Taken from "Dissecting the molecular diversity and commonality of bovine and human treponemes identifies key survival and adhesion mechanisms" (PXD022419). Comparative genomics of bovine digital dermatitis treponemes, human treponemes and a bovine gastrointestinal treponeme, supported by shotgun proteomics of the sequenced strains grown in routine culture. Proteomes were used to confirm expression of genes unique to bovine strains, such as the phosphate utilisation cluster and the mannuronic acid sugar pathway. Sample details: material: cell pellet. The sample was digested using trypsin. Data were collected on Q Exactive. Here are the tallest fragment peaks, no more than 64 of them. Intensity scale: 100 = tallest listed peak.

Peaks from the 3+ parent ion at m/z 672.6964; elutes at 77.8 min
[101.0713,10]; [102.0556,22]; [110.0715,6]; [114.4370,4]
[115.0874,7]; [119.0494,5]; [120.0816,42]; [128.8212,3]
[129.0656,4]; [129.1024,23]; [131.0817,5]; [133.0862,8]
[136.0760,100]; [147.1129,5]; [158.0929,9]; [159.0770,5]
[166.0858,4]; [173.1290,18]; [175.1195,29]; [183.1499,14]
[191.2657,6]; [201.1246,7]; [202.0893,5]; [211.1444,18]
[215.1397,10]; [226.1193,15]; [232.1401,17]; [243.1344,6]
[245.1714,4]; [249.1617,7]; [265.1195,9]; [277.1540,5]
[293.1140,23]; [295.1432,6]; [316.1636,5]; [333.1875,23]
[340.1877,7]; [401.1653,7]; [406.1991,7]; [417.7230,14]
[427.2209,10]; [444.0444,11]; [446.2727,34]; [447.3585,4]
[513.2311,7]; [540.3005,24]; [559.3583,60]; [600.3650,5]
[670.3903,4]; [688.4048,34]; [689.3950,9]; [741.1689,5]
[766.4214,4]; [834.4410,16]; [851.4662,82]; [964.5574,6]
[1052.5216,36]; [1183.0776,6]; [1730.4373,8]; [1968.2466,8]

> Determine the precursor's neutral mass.
Evaluating 3 × (m/z − 1.00728) gives 2015.067 Da.

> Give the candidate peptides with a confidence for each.
1) IPIESPQSAEIYELLTGR (0.99)

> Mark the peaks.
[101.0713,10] imm. Q; [102.0556,22] imm. E; [110.0715,6] none; [114.4370,4] none
[115.0874,7] none; [119.0494,5] none; [120.0816,42] none; [128.8212,3] none
[129.0656,4] none; [129.1024,23] none; [131.0817,5] int. SA-CO; [133.0862,8] none
[136.0760,100] imm. Y; [147.1129,5] none; [158.0929,9] y1-NH3; [159.0770,5] int. SA
[166.0858,4] none; [173.1290,18] none; [175.1195,29] y1; [183.1499,14] a2
[191.2657,6] none; [201.1246,7] none; [202.0893,5] none; [211.1444,18] b2
[215.1397,10] int. LT; [226.1193,15] int. PQ; [232.1401,17] y2; [243.1344,6] int. IE
[245.1714,4] none; [249.1617,7] int. IY-CO; [265.1195,9] int. YE-CO; [277.1540,5] int. IY
[293.1140,23] int. YE; [295.1432,6] none; [316.1636,5] y3-NH3; [333.1875,23] y3
[340.1877,7] int. PIE; [401.1653,7] none; [406.1991,7] int. EIY; [417.7230,14] y7-NH3++
[427.2209,10] int. PIES; [444.0444,11] none; [446.2727,34] y4; [447.3585,4] none
[513.2311,7] int. PQSAE; [540.3005,24] b5; [559.3583,60] y5; [600.3650,5] none
[670.3903,4] y6-H2O; [688.4048,34] y6; [689.3950,9] none; [741.1689,5] none
[766.4214,4] none; [834.4410,16] b8-H2O; [851.4662,82] y7; [964.5574,6] y8
[1052.5216,36] b10; [1183.0776,6] none; [1730.4373,8] none; [1968.2466,8] none

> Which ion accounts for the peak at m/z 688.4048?
The peak at m/z 688.4048 belongs to y6, i.e. the last 6 residues (ELLTGR), charge 1+.

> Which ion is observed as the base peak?
The peak at m/z 136.0760 is the ion imm. Y, which here means the immonium ion of tyrosine.

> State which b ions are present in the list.
b2, b5 and b10.

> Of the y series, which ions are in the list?
y1, y2, y3, y4, y5, y6, y7 and y8.